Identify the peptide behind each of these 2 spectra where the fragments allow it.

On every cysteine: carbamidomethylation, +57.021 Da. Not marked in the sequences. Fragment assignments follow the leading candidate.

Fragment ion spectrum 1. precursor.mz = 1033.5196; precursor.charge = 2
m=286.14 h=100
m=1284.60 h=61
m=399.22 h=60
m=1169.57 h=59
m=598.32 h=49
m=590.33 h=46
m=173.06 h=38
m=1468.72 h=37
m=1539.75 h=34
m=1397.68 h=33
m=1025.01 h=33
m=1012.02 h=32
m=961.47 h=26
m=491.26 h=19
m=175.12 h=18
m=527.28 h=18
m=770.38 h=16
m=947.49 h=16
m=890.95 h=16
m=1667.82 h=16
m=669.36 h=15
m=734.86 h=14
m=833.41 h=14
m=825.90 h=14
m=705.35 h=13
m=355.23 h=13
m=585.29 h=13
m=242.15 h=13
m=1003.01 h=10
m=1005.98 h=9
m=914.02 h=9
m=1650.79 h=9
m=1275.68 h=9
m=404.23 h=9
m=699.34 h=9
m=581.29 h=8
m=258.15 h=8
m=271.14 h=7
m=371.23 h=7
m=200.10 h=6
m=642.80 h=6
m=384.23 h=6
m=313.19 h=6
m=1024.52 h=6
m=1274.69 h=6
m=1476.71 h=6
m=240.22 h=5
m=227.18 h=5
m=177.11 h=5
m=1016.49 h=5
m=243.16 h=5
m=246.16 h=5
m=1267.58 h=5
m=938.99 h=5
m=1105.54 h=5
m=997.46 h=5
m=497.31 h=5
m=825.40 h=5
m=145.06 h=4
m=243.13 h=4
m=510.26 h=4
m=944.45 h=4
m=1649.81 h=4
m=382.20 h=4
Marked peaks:
- 175.12: y1
- 246.16: y2
- 404.23: y4
- 491.26: y5
- 590.33: y6
- 705.35: y7
- 833.41: y8
- 961.47: y9
- 1169.57: y11
- 585.29: y11²⁺
- 1284.60: y12
- 642.80: y12²⁺
- 1397.68: y13
- 699.34: y13²⁺
- 1468.72: y14
- 734.86: y14²⁺
- 1539.75: y15
- 770.38: y15²⁺
- 1667.82: y16
- 890.95: y17²⁺
- 947.49: y18²⁺
- 173.06: b1
- 286.14: b2
- 399.22: b3
- 527.28: b4
- 598.32: b5
- 669.36: b6
- 1476.71: b13
- 944.45: y9-NH3
- 1267.58: y12-NH3
- 1649.81: y16-H2O
- 1650.79: y16-NH3
- 825.40: y16-H2O²⁺
- 825.90: y16-NH3²⁺
- 938.99: y18-NH3²⁺
- 510.26: b4-NH3
- 581.29: b5-NH3
- 145.06: a1
- 258.15: a2
- 371.23: a3
- 1024.52: parent-H2O²⁺
- 1025.01: parent-NH3²⁺
- 200.10: int. QA
- 227.18: int. LL
- 242.15: int. LQ
- 271.14: int. QAA
- 313.19: int. LQA
- 355.23: int. LLQ
- 384.23: int. LQAA
Interpretation: [Carbamyl]-ELLQAAIDHAQQDVSGTAR
Probability: 0.90
Runners-up: n/a
Calculated monoisotopic mass: 2065.0188 Da
Intensity explained: 89%
Bond coverage: 16 of 18

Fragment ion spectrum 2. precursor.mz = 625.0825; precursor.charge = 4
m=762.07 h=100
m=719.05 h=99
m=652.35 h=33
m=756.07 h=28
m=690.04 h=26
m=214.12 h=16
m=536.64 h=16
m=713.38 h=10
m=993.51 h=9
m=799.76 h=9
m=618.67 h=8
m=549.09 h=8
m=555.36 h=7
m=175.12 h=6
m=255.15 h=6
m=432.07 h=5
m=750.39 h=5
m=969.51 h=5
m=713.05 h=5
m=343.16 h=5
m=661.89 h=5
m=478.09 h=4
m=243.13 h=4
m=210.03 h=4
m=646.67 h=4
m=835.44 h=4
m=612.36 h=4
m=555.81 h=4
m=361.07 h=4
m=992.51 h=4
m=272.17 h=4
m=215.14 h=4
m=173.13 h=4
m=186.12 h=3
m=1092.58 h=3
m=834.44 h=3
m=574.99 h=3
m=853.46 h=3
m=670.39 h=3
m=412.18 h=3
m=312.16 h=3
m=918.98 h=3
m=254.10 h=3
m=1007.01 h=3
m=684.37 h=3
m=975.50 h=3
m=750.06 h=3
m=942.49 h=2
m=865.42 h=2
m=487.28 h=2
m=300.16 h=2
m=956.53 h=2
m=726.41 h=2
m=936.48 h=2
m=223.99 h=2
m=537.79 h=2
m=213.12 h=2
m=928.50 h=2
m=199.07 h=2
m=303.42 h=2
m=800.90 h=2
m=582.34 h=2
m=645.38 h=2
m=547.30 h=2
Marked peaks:
- 175.12: y1
- 272.17: y2
- 555.36: y5
- 670.39: y6
- 487.28: y8²⁺
- 555.81: y9²⁺
- 612.36: y10²⁺
- 661.89: y11²⁺
- 726.41: y12²⁺
- 536.64: y13³⁺
- 574.99: y14³⁺
- 618.67: y15³⁺
- 652.35: y16³⁺
- 690.04: y17³⁺
- 719.05: y18³⁺
- 762.07: y19³⁺
- 799.76: y20³⁺
- 214.12: b2
- 343.16: b3
- 255.15: y2-NH3
- 956.53: y8-NH3
- 547.30: y9-NH3²⁺
- 853.46: y14-NH3²⁺
- 918.98: y15-NH3²⁺
- 969.51: y16-NH3²⁺
- 412.18: b4-H2O
- 186.12: a2
- 215.14: int. LT
- 243.13: int. LE
Interpretation: [Carbamyl]-GLESLTMDREVLHFRDGLIPR
Probability: 0.80
Runners-up: n/a

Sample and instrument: The biological source of the sample is Candidatus Nitrospira inopinata. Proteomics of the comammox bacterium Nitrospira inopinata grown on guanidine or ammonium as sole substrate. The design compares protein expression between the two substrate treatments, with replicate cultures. The proteins were cleaved with trypsin. Recorded with HCD fragmentation (instrument: Q Exactive HF).